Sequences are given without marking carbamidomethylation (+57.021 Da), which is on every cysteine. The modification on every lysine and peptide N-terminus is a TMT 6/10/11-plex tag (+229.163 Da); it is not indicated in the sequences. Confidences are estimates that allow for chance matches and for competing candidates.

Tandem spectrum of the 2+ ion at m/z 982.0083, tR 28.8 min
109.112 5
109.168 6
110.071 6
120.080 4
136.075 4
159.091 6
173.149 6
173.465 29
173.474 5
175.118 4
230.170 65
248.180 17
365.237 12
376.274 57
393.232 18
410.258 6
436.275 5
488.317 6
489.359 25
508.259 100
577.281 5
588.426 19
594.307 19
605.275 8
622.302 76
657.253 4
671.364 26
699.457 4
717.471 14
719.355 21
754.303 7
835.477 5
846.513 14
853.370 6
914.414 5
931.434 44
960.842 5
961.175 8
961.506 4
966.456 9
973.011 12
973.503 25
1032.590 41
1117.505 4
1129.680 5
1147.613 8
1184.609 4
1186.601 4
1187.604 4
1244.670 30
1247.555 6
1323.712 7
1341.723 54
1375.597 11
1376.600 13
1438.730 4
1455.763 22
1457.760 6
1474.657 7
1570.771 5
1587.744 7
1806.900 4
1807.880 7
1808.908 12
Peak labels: 376.274 = y1 +K | 489.359 = y2 +I | 588.426 = y3 +V | 717.471 = y4 +E | 846.513 = y5 +E | 1032.590 = y6 +W | 1147.613 = y7 +D | 1244.670 = y8 +P | 1341.723 = y9 +P | 671.364 = y9²⁺ | 1455.763 = y10 +N | 393.232 = b1 +Y | 508.259 = b2 +D | 622.302 = b3 +N | 719.355 = b4 +P | 931.434 = b6 +PD | 1117.505 = b7 +W | 1375.597 = b9 +EE | 1474.657 = b10 +V | 1587.744 = b11 +I | 699.457 = y4-H2O | 1323.712 = y9-H2O | 1438.730 = y10-NH3 | 605.275 = b3-NH3 | 914.414 = b6-NH3 | 365.237 = a1 | 594.307 = a3 | 973.011 = prec-H2O²⁺ | 973.503 = prec-NH3²⁺ | 657.253 = int. PDWEE | 754.303 = int. PPDWEE | 136.075 = Y immonium | 159.091 = W immonium | 230.170 = cleaved tag | 1376.600 = b9 isotope
Interpretation: YDNPPDWEEVIK
Match probability: 99%
Formula: C85[13C]8H137N17[15N]2O27; Calculated mass: 1962.0140 Da; Precursor mass error: -6.1 ppm; Intensity explained: 80%; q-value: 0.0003; Protein: Translation initiation factor RLI1 (RLI1, G0SEV9); Organism: Chaetomium thermophilum; Stretches of unproven order: none

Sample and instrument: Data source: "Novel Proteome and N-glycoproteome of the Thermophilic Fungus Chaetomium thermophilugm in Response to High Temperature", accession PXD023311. The analysed material came from Thermochaetoides thermophila. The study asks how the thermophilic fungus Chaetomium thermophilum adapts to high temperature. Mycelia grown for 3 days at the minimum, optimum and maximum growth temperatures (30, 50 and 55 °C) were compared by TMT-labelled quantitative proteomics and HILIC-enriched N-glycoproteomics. The digesting enzyme was trypsin. Fragmentation: HCD; instrument: Q Exactive Plus.